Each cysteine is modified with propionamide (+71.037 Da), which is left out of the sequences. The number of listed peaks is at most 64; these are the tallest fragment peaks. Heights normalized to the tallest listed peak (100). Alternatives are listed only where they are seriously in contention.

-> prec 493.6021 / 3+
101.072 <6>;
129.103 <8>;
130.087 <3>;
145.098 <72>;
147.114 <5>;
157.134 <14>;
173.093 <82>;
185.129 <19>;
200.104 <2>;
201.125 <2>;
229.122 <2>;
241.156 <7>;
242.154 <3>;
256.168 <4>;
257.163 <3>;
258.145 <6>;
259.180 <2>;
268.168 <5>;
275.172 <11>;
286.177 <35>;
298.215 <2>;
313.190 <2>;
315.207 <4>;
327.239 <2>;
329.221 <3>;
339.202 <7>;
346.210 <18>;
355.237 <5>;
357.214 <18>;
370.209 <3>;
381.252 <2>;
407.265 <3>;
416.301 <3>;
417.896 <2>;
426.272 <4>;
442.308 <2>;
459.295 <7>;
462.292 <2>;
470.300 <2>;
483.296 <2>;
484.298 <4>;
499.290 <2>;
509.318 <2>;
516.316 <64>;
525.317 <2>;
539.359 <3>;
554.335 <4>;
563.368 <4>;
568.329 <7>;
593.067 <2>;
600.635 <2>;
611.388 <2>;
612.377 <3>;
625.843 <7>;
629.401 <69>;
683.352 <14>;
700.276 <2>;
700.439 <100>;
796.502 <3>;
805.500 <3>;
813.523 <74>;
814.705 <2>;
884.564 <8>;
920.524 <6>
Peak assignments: [(416.301, "y3 +KLR"), (563.368, "y4 +F"), (805.500, "y6 +EL"), (920.524, "y7 +D"), (568.329, "y9++ +SK"), (625.843, "y10++ +D"), (683.352, "y11++ +D"), (229.122, "b2 +LD"), (201.125, "a2")]
Peptide call: LDDSKDELFKLR
Reliability: 90%
Other candidates: none close
Mods: none
Bonds covered: 7 of 11
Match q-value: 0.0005
Source protein: Large ribosomal subunit protein uL29 (rpmC, A0A1M6G8I7)
Location: 18-29
Neutral mass: 1477.784 Da
Probably mixed in: TALALGLAQK/2 at m/z 493.31, with y1 147.114, b2 173.093, y2 275.172, b3 286.177, y3 346.210, b4 357.214, y4 459.295, b5 470.300, y5 516.316, y6 629.401, y7 700.439, y8 813.523, y9 884.564

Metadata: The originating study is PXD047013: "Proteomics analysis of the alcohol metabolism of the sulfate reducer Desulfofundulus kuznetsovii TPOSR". The sample derives from Desulfofundulus sp. TPOSR. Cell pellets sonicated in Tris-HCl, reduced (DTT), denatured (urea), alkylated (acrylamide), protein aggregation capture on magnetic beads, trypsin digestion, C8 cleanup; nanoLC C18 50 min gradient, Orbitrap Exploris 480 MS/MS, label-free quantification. Conditions of this sample: strain: TPOSR (DSM 110707); genome: GCF_011393055.1; material: cells; treatment: lactate (20 mM) as electron donor; time: mid-exponential phase. enzyme=trypsin. Instrument: Orbitrap Exploris 480 (fragmentation by HCD).